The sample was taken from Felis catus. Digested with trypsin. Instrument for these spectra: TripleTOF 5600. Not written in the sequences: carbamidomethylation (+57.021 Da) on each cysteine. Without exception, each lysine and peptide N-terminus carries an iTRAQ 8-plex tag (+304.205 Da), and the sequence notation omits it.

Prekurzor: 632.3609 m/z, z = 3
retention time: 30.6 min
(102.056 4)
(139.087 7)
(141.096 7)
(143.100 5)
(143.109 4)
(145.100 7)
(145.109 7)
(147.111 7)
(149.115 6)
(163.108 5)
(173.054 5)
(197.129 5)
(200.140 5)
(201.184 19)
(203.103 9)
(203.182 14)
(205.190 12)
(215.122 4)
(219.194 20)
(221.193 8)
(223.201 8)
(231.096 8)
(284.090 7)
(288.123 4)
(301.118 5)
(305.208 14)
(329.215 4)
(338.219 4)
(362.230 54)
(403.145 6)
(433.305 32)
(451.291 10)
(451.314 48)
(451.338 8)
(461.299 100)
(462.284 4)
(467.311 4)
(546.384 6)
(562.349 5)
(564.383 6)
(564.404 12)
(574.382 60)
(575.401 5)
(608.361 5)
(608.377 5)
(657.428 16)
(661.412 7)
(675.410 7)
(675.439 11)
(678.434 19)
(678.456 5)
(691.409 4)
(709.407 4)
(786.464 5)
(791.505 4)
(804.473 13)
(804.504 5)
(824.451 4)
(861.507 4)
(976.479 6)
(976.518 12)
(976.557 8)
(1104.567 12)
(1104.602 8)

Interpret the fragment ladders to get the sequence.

Precursor neutral mass is 1894.061 Da (m/z 632.3609, charge state 3+).

Starting from water plus a proton (19.018), the y series reads from the C-terminus:
y1 451.314: +432.296 = K(+304.21)
y2 564.404: +113.090 = L/I
y3 678.456: +114.052 = N
Step from the final y ion to the whole peptide (MH+): 1216.61 = an unresolved gap

b ladder from the N-terminus, baseline proton = 1.007:
b1 362.230: +361.223 = G with the terminal +304.21
b2 461.299: +99.069 = V
b3 574.382: +113.083 = L/I
b4 675.439: +101.057 = T
b5 804.473: +129.034 = E
b6 861.507: +57.034 = G
b7 976.518: +115.011 = D
b8 1104.567: +128.049 = Q

The complement of y 678.456 lies 113.05 from b 1104.567: L/I

Answer: the peptide is GVITEGDQLNIK, with calculated mass 1894.099 Da. The masses do not tell L from I, so that choice is not read from the ladders.

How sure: highly likely
Matched peaks: 102.06 immonium E, 173.05 int GD, 203.10 int TE-28, 231.10 int TE, 305.21 intact tag, 362.23 b_1, 403.15 int TEGD, 433.31 a_2, 451.31 y_1, 461.30 b_2, 546.38 a_3, 564.40 y_2, 574.38 b_3, 657.43 b_4-18, 661.41 y_3-17, 675.44 b_4, 678.46 y_3, 709.41 y_10-17^2, 786.46 b_5-18, 804.47 b_5, 861.51 b_6, 976.52 b_7, 1104.57 b_8